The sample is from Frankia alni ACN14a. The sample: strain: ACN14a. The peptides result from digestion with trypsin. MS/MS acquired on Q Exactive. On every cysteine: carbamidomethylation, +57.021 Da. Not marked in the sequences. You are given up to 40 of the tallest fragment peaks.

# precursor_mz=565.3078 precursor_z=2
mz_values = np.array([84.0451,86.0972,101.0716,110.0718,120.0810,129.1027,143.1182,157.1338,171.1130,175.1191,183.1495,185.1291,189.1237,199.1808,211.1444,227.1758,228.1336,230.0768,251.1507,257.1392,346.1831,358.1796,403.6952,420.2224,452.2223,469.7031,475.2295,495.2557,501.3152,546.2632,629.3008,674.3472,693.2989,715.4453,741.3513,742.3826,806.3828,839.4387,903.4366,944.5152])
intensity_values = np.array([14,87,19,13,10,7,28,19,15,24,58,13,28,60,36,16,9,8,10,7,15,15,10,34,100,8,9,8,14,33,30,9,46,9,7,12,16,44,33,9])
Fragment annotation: 175.12 is y1+ | 346.18 is y3+ | 475.23 is y4+ | 546.26 is y5+ | 693.30 is y6+ | 806.38 is y7+ | 403.70 is y7++ | 903.44 is y8+ | 452.22 is y8++ | 227.18 is b2+ | 629.30 is y6-CH4SO+ | 742.38 is y7-CH4SO+ | 839.44 is y8-CH4SO+ | 420.22 is y8-CH4SO++ | 199.18 is a2+ | 183.15 is int. LP-CO | 211.14 is int. LP | 358.18 is int. PLM[Oxidation] | 84.05 is immonium E-H2O | 86.10 is immonium L/I
Best match: LLPLM[Oxidation]AEGNR (confidence 99%)
PTMs: oxidation on M5
Chemical formula: C48H84N14O15S
Mass error: +4.3 ppm
Explained intensity: 74%
Bond coverage: 7 of 9
Measured neutral mass: 1128.601 Da